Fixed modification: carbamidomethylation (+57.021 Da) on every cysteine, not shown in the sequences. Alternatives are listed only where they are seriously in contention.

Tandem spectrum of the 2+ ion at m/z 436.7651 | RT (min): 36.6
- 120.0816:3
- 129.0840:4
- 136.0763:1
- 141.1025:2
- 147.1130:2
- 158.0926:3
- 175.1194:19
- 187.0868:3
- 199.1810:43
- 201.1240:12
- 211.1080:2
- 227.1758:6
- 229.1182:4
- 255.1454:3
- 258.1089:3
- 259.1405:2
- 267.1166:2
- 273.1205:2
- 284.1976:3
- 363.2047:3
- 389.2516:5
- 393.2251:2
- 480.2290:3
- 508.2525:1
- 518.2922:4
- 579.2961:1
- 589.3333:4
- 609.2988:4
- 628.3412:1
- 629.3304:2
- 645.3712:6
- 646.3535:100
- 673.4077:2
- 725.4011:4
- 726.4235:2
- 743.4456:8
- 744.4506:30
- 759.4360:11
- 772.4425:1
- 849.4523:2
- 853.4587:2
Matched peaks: y1 +R (175.1194), y3 +LT (389.2516), y4 +E (518.2922), y5 +A (589.3333), y6 +G (646.3535), y7 +I (759.4360), b2 +LI (227.1758), b3 +G (284.1976), y1-NH3 (158.0926), y2-NH3 (259.1405), y6-H2O (628.3412), y6-NH3 (629.3304), a2 (199.1810), internal GAE (258.1089)
Interpretation: LIGAELTR
Assignment confidence: high
Mods: none
Formula: C38H69N11O12
Calculated mass: 871.5127 Da
Mass error: +3.4 ppm
Share of listed intensity explained: 65%
Cleavages seen: 6 of 7
From protein: Medium/long-chain acyl-CoA thioesterase YigI (BruAb2_0823, Q577G8)
Position in protein: 27-34
Organism: Brucella abortus
Precursor neutral mass: 871.516 Da

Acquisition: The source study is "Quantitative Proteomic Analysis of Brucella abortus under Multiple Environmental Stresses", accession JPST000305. Species: Brucella abortus. Recorded for this sample: strain: 104-M; material: cells. The protease used was trypsin. The measurements were made on Q Exactive.